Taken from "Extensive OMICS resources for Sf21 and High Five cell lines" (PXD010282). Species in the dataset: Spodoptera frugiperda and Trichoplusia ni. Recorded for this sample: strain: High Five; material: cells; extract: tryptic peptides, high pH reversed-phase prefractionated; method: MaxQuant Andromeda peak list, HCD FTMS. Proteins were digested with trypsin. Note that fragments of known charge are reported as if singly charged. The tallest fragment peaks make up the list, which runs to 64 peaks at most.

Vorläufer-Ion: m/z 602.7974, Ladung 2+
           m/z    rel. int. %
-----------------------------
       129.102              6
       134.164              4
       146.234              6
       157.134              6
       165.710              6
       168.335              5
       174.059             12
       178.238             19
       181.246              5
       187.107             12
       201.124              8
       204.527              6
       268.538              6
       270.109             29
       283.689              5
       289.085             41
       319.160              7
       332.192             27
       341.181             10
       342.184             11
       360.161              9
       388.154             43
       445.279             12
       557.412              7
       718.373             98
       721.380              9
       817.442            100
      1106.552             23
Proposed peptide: [+42.0106]-MDVVGSEIGQK (very strong, 99%)
PTMs: acetylation on the N-terminus
Formula: C50H85N13O19S
Theoretical neutral mass: 1203.5805 Da
Precursor error: -0.2 ppm
Share of listed intensity explained: 65%
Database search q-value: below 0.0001
Precursor neutral mass: 1203.580 Da
Residues whose order the peaks leave open: G5-E7, G9-K11
Peak labels:
129.102 → y1-H2O
174.059 → b1
289.085 → b2
332.192 → y3
360.161 → a3
388.154 → b3
445.279 → y4
718.373 → y7
817.442 → y8